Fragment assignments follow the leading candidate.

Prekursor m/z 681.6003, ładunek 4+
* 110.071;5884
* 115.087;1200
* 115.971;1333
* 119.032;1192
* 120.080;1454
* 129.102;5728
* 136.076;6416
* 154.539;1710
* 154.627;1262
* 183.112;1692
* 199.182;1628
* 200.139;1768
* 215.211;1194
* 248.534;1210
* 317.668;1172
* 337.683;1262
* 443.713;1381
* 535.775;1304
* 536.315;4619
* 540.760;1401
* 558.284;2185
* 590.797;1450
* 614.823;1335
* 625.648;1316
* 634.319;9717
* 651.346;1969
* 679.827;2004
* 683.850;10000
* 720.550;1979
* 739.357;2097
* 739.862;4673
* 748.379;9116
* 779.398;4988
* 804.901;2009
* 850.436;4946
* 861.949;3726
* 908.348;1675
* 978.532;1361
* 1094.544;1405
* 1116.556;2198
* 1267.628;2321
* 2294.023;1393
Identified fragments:
y4	536.315
y5 +D	651.346
y6 +Q	779.398
y7 +A	850.436
y8 +K	978.532
y10²⁺ +SD	590.797
y11 +S	1267.628
y11²⁺	634.319
y12²⁺ +V	683.850
y13²⁺ +E	748.379
y14²⁺ +I	804.901
y15²⁺ +N	861.949
b9²⁺	558.284
b10²⁺ +I	614.823
b19²⁺	1094.544
y5-NH3²⁺	317.668
y13-H2O²⁺	739.357
y13-NH3²⁺	739.862
a2	200.139
immonium H	110.071
immonium F	120.080
immonium Y	136.076
Ranked matches:
1) LNHKPFTYNIEVSSDKAQDVYVR - 99%
Mods: none
Chemical formula: C122H187N33O38
Precursor error: +0.2 ppm
Matched intensity: 71%
Bond coverage: 11 of 22
Neutral mass: 2722.372 Da

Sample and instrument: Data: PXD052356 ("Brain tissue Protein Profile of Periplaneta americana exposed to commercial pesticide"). Origin (species): Periplaneta americana. The sample: material: brain tissue; treatment: commercial pesticide (Laxman Rekha). Proteolysis: trypsin. Which instrument and fragmentation? Q Exactive and HCD.